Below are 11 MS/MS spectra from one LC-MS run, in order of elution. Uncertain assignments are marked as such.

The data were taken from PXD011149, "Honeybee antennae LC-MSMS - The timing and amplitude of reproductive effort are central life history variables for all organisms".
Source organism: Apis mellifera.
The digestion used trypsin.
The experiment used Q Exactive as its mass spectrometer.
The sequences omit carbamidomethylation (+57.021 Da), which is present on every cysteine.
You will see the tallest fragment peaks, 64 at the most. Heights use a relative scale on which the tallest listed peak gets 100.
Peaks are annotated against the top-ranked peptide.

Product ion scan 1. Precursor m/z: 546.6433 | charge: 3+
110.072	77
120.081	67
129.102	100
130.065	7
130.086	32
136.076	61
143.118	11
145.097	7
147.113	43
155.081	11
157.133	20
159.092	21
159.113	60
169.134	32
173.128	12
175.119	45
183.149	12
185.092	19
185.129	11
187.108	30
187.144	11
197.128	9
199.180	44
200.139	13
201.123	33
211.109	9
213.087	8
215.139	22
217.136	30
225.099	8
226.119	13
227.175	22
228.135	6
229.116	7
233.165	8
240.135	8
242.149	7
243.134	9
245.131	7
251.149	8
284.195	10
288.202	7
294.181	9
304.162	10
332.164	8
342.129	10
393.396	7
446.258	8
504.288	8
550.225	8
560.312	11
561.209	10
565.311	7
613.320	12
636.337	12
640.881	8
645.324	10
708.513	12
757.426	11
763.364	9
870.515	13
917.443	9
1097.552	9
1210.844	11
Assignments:
y1-H2O 129.102
imm. H 110.072
a2 159.113
y1 147.113
y1-NH3 130.086
b2 187.108
y8 870.515
y11++ 613.320
y7 757.426
y9++ 504.288
LMS internal 332.164
Putative peptide: SVILMSHLGRPDGKK [85%]
Calculated mass: 1636.9083 Da
Precursor mass error: -0.1 ppm
Explained intensity: 33%
Cleavages seen: 6 of 14
Stretches of unproven order: S1-V2, M5-S6, G9-K14

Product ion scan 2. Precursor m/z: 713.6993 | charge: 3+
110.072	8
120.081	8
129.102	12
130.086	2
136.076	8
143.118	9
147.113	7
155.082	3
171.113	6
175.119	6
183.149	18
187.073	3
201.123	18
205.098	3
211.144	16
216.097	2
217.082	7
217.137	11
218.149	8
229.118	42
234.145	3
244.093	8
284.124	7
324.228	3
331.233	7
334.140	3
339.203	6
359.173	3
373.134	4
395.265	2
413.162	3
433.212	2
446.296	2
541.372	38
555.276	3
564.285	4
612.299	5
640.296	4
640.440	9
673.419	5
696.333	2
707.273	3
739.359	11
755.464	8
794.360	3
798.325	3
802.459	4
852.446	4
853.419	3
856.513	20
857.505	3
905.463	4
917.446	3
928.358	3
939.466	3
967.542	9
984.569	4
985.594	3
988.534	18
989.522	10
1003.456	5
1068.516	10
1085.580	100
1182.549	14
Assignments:
y5 541.372
y8 856.513
y2-NH3 201.123
y1-H2O 129.102
y6 640.440
a2 143.118
y9-NH3 967.542
y7 755.464
y2 218.149
y1 147.113
y3 331.233
b2 171.113
PLQ internal 339.203
NEE internal 373.134
y9 984.569
b8-H2O 798.325
PII internal 324.228
PLQTD internal 555.276
b9-NH3 928.358
y1-NH3 130.086
PIIA internal 395.265
Putative peptide: AVNEEGESEPLQTDVPIIAK [90%]
Calculated mass: 2138.0743 Da
Precursor mass error: +0.8 ppm
Explained intensity: 32%
Cleavages seen: 9 of 19
Stretches of unproven order: A1-V2, N3-L11, P16-I17

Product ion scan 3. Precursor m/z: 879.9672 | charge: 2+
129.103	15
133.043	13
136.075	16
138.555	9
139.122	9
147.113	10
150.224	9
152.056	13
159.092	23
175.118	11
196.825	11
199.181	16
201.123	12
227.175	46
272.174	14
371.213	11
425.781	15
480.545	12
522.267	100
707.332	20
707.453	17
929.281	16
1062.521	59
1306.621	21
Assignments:
y4 522.267
y10 1062.521
b2 227.175
imm. Y 136.075
a2 199.181
y1 175.118
Putative peptide: IIILDEPTAGVDPYSR [85%]
Calculated mass: 1757.9200 Da
Precursor mass error: -0.1 ppm
Explained intensity: 50%
Cleavages seen: 4 of 15
Stretches of unproven order: I3-E6, P7-D12, P13-S15

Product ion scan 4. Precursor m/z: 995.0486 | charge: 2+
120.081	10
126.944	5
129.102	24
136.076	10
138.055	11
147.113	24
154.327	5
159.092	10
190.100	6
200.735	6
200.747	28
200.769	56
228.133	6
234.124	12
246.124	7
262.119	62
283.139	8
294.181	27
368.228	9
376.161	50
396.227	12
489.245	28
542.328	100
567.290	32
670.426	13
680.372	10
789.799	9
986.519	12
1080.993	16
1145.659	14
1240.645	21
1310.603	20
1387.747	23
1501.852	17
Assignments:
y5 542.328
b2 262.119
b3 376.161
b4 489.245
y1-H2O 129.102
y1 147.113
y12 1387.747
y6 670.426
a2 234.124
PQGI internal 396.227
p-NH3++ 986.519
imm. F 120.081
PQG internal 283.139
NI internal 228.133
Putative peptide: NFNILDKNNVFKPQGIK [90%]
Calculated mass: 1988.0843 Da
Precursor mass error: -0.9 ppm
Explained intensity: 55%
Cleavages seen: 7 of 16
Stretches of unproven order: N1-F2, D6-F11, P13-I16

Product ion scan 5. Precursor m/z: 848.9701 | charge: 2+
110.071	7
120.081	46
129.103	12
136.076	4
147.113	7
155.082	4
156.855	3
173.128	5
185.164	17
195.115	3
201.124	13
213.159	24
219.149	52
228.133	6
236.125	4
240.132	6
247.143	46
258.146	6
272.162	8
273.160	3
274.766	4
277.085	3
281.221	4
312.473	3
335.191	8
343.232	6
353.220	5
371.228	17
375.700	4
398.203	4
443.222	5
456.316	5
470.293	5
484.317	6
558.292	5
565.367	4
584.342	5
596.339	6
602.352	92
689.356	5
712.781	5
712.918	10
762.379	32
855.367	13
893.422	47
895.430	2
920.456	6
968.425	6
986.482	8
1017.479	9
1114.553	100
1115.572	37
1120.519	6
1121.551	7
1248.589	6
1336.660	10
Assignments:
y10 1114.553
b2 213.159
LVTG internal 371.228
a2 185.164
y1-H2O 129.103
TGL internal 272.162
y1 147.113
VTG internal 258.146
y8 920.456
VTG-H2O internal 240.132
y5 689.356
b5 470.293
b6-H2O 565.367
Putative peptide: VLVTGLPPSGSWQDLK [45%]
Looks chimeric with: FVLSGANIMCPGLTSK, charge 2, m/z 847.93; its peaks: b2 247.143, y3 335.191, y6 602.352, y7 762.379, y8 893.422

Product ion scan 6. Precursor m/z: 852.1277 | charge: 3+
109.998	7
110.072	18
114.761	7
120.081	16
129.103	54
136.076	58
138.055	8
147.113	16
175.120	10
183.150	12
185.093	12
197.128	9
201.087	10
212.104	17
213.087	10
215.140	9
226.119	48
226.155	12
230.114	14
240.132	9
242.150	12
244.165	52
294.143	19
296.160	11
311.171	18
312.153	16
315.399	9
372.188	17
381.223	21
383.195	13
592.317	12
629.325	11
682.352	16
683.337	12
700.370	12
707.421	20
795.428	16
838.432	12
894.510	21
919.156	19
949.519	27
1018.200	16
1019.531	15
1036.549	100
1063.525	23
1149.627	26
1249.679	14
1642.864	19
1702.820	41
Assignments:
y10 1036.549
imm. Y 136.076
y1-H2O 129.103
y2 244.165
y9 949.519
y11 1149.627
b9-H2O 894.510
y3 381.223
y7 707.421
y16 1642.864
imm. H 110.072
b3-H2O 311.171
b2-H2O 212.104
VASN internal 372.188
y1 147.113
b3-NH3 312.153
b7-H2O 682.352
b8-H2O 795.428
y10-NH3 1019.531
b2 230.114
b4-NH3 383.195
y2-H2O 226.155
b7 700.370
b7-NH3 683.337
b2-NH3 213.087
Putative peptide: QTVASNVLVGSYSVLSNQGGLVHPK [90%]
Calculated mass: 2553.3551 Da
Precursor mass error: +2.4 ppm
Explained intensity: 64%
Cleavages seen: 10 of 24
Stretches of unproven order: Q1-T2, V3-V7, L8-V9, G10-V14, N17-Q18, G19-V22

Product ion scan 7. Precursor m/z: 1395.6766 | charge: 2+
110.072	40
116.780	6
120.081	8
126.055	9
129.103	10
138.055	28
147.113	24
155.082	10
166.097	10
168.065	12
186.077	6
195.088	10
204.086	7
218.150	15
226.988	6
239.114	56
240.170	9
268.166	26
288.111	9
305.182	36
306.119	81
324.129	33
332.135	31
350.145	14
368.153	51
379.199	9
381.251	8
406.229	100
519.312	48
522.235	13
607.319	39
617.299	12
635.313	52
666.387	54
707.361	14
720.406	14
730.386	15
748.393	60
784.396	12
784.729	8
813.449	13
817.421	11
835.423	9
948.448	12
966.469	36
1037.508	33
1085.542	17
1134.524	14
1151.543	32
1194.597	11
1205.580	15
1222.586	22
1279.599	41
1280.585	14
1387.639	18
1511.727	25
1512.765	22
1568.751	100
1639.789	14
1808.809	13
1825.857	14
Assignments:
y15 1568.751
y4 406.229
b7 748.393
b2 239.114
y6 666.387
b6 635.313
b3 368.153
y5 519.312
b13 1279.599
imm. H 110.072
a6 607.319
y3 305.182
b9 966.469
b10 1037.508
b11 1151.543
PGI internal 268.166
y14 1511.727
y1 147.113
b12 1222.586
y10 1085.542
b7-H2O 730.386
y2 218.150
b12-NH3 1205.580
y16 1639.789
a7 720.406
b3-H2O 350.145
b11-NH3 1134.524
y7 813.449
b5 522.235
b6-H2O 617.299
b9-H2O 948.448
b8-H2O 817.421
a12 1194.597
y1-H2O 129.103
PG internal 155.082
b8 835.423
PGIL internal 381.251
imm. F 120.081
Putative peptide: HTEPGILSMANAGPNTNGSQFFITSAK [99%]
Calculated mass: 2789.3443 Da
Precursor mass error: -2.0 ppm
Explained intensity: 74%
Cleavages seen: 19 of 26
Stretches of unproven order: H1-T2, P4-G5, P14-N17, G18-Q20

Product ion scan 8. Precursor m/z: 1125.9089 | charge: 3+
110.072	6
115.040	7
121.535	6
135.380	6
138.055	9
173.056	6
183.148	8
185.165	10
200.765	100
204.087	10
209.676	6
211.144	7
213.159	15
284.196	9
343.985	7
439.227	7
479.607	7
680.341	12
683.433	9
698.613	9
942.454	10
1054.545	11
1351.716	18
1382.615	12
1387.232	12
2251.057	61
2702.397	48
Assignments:
y24 2702.397
y24++ 1351.716
PPALWD internal 680.341
y25++ 1387.232
y9 1054.545
y6 683.433
Putative peptide: ESDTGLAPPALWDLAADKQTLQNEQPLQVAR [60%]

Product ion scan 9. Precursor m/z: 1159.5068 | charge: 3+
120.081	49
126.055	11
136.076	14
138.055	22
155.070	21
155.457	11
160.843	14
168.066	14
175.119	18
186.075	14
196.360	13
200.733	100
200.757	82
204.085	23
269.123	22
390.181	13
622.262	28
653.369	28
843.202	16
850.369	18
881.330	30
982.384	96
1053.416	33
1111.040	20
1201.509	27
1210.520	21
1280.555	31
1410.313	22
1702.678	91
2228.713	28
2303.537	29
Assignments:
b9 982.384
imm. F 120.081
y10 1053.416
b12 1280.555
y8 881.330
y5 622.262
PNG internal 269.123
y1 175.119
imm. Y 136.076
Putative peptide: [Gln->pyro-Glu]-QTFPGHESDINAVTFFPNGYAFATGSDDATCR [60%]

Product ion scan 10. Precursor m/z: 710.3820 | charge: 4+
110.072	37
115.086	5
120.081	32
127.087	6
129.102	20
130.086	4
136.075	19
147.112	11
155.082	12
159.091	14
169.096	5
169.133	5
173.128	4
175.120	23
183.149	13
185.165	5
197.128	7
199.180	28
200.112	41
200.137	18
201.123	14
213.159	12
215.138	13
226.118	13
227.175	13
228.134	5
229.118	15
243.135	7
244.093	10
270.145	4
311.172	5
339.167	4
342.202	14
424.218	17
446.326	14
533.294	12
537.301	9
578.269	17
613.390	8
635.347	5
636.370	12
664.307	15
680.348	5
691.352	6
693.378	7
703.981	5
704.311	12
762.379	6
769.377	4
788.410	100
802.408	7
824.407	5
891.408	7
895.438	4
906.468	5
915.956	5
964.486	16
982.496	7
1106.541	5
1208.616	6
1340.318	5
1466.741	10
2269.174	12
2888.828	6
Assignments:
y8 788.410
imm. H 110.072
a2 199.180
y1 175.120
y6 578.269
y10-H2O 964.486
b3 342.202
b2 227.175
y23 2269.174
y16 1466.741
y17++ 802.408
y10 982.496
y7 691.352
GAV internal 228.134
y19++ 915.956
Putative peptide: LLDLDPNKVNIHGGAVSLGHPIGMSGAR [90%]
Calculated mass: 2837.4970 Da
Precursor mass error: +0.7 ppm
Explained intensity: 38%
Cleavages seen: 11 of 27
Stretches of unproven order: L4-D5, P6-V9, N10-I11, G13-L18, G19-H20, G23-A27

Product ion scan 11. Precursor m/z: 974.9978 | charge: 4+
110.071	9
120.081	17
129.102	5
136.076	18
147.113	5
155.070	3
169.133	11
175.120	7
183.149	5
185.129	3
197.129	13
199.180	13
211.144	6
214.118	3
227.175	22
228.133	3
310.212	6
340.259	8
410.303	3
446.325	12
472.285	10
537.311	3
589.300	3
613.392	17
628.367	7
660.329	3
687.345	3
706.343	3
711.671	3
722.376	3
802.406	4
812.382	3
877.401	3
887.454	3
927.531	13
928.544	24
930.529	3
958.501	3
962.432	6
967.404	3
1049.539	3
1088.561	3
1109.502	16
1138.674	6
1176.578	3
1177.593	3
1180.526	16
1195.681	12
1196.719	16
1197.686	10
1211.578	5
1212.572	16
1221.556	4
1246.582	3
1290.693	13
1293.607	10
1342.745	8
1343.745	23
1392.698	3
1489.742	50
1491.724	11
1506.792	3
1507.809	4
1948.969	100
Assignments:
y13 1489.742
b2 227.175
imm. Y 136.076
imm. F 120.081
y9 1109.502
y10 1180.526
a2 199.180
y11 1293.607
y4 472.285
imm. H 110.071
b3 340.259
y1 175.120
y8 962.432
IPV internal 310.212
y7 802.406
y12 1392.698
y4-NH3++ 228.133
Putative peptide: LLIVTDPSTDHQPITEASYVNIPVIAFCNTDSPLR [90%]
Calculated mass: 3895.9666 Da
Precursor mass error: -1.2 ppm
Explained intensity: 34%
Cleavages seen: 11 of 34
Stretches of unproven order: V4-I22, N29-D31, S32-L34